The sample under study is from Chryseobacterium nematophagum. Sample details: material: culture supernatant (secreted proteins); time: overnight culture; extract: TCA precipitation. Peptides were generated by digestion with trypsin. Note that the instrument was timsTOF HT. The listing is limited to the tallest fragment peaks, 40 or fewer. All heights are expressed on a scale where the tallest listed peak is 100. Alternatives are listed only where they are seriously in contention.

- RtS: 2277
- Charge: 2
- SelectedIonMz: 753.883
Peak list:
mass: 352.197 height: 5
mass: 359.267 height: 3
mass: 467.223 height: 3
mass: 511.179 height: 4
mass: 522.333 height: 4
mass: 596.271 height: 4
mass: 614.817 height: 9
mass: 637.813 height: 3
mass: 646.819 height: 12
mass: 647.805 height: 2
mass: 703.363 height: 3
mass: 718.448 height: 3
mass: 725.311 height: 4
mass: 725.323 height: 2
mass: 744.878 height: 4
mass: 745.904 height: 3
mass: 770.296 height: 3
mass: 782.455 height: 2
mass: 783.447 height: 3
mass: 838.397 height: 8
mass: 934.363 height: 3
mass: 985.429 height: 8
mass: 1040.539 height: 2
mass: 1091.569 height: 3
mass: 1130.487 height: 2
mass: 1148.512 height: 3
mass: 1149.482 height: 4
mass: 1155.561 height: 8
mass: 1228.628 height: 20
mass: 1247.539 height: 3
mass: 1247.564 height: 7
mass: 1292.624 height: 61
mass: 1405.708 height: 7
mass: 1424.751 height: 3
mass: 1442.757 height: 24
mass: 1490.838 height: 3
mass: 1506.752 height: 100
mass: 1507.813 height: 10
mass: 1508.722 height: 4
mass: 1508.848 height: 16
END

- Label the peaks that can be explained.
  352.20 (b3) | 359.27 (y3) | 467.22 (b4) | 511.18 (internal HDEE) | 522.33 (y4) | 596.27 (b5) | 614.82 (y10-CH4SO(2+)) | 637.81 (y10-H2O(2+)) | 646.82 (y10(2+)) | 703.36 (y11(2+)) | 718.45 (y6-CH4SO) | 725.31 (b6) | 744.88 (parent-H2O(2+)) | 782.46 (y6) | 838.40 (b7) | 985.43 (b8) | 1040.54 (y8) | 1091.57 (y9-CH4SO) | 1130.49 (b9-H2O) | 1148.51 (b9) | 1155.56 (y9) | 1228.63 (y10-CH4SO) | 1247.56 (b10) | 1292.62 (y10) | 1405.71 (y11) | 1506.75 (parent)

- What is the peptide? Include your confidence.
  TLHDEELM[+15.9949]YVLK
Estimated confidence: 0.99

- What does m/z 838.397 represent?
  m/z 838.397 is identified as b7, representing the first 7 residues (TLHDEEL), charge 1+.

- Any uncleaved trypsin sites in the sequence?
  Missed sites: 0.